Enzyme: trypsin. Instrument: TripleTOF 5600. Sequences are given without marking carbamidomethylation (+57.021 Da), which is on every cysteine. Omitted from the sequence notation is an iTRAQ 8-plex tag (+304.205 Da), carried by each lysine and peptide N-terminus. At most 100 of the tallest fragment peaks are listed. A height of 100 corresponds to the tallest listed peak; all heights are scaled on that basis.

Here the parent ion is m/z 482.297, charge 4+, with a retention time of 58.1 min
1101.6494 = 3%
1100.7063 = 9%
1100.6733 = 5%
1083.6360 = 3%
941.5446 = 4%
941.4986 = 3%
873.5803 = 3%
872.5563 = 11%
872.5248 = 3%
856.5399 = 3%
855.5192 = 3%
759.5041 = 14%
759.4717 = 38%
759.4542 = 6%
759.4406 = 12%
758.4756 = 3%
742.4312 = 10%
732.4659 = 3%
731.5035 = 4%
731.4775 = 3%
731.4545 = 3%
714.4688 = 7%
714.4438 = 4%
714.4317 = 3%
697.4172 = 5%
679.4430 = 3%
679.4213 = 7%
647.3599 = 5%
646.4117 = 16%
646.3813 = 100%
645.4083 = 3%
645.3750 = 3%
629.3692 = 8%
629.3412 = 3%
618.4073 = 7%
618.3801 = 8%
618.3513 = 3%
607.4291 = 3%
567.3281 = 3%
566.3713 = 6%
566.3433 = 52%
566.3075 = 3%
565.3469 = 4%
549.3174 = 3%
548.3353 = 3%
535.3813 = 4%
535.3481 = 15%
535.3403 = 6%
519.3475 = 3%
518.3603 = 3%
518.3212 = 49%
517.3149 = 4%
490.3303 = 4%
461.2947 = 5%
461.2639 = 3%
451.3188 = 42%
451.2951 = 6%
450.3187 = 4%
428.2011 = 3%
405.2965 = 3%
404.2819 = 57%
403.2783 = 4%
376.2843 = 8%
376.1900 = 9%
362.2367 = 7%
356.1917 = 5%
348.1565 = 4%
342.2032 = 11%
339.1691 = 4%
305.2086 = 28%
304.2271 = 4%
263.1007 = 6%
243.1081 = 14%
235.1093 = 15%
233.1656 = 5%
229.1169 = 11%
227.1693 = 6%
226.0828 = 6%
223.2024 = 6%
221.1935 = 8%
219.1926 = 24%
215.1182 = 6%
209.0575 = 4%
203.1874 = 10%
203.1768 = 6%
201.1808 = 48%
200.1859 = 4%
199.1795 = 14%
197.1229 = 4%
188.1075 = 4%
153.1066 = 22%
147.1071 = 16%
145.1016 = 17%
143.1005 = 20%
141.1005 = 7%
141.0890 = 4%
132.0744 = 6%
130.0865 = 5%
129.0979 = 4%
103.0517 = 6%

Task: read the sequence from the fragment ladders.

Taking the precursor at m/z 482.297 with its charge of 4+, we get a neutral mass of 1925.159 Da.

y ladder (C-terminus first), start = water + proton (19.018):
y1 451.3188: +432.3010 = K(+304.21)
y2 566.3433: +115.0245 = D
y3 679.4213: +113.0780 = L/I
Spacing between the final y ion and MH+: 1246.74 = residues not identified by this step

b series, reading in from the N-terminus, initial value a proton (1.007):
b1 404.2819: +403.2746 = V with the terminal +304.21
b2 518.3212: +114.0393 = N
b3 646.3813: +128.0601 = Q
b4 759.4717: +113.0904 = L/I
b5 872.5563: +113.0846 = L/I
b7 1100.6733: +228.1170 = maybe D + L/I, or E + V; order not shown

b 1100.6733 plus y 679.4213 differs from the neutral mass plus two protons by 147.08 = F

The steps fix VNQLL[gap 228.1170]FLDK, where a mass stands for residues that they leave open. L is written for L/I.

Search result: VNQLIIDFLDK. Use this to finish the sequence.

The gap of 228.1170 is ID, calculated 228.111.
Whole peptide: calculated 1925.145 Da, measured 1925.159.

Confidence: 0.99
Matched peaks:
646.38 → b3
404.28 → b1
566.34 → y2
518.32 → b2
451.32 → y1
759.47 → b4
342.20 → internal IID
872.56 → b5
742.43 → b4-NH3
376.19 → internal IDF
376.28 → a1
618.38 → a3
679.42 → y3
356.19 → internal NQL
1100.67 → b7
490.33 → a2
549.32 → y2-NH3
548.34 → y2-H2O
855.52 → b5-NH3
1083.64 → b7-NH3
731.48 → a4